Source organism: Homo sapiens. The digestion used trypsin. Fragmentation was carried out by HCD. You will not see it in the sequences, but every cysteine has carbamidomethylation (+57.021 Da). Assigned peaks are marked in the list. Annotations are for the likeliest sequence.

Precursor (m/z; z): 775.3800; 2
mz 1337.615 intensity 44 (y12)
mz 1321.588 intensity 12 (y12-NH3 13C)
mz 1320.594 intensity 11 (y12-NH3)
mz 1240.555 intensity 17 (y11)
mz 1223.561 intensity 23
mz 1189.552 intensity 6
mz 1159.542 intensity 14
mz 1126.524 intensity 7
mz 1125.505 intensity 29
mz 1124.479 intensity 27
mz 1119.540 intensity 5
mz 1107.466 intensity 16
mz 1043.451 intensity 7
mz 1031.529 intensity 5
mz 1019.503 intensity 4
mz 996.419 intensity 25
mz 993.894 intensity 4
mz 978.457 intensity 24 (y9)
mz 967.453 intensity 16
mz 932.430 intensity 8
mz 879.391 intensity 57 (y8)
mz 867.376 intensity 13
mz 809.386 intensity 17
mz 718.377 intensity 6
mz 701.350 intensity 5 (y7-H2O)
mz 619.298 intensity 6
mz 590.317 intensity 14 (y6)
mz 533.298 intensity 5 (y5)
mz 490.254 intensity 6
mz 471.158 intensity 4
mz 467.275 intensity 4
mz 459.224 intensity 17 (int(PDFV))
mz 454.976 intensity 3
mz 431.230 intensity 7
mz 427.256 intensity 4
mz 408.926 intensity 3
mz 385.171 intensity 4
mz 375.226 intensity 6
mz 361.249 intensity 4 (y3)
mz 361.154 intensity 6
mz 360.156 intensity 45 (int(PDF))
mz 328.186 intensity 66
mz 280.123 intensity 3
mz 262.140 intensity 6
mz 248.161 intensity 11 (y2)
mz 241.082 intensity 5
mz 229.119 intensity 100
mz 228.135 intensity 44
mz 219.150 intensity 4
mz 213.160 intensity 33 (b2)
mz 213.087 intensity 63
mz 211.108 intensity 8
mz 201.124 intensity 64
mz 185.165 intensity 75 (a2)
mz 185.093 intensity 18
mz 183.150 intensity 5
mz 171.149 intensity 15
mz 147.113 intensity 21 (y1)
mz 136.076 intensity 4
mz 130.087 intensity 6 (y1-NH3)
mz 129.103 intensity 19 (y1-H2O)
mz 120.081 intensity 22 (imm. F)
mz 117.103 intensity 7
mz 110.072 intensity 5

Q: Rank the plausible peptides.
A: VIPDFVCQ[Deamidated]GGDITK
Confidence in the match: 99%
Close rivals: none

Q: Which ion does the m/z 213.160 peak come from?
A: The peak at m/z 213.160 is the ion b2, which here means the first 2 residues (VI), charge 1+.

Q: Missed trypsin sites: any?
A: Zero missed sites.

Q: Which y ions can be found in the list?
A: y1, y2, y3, y5, y6, y8, y9, y11 and y12.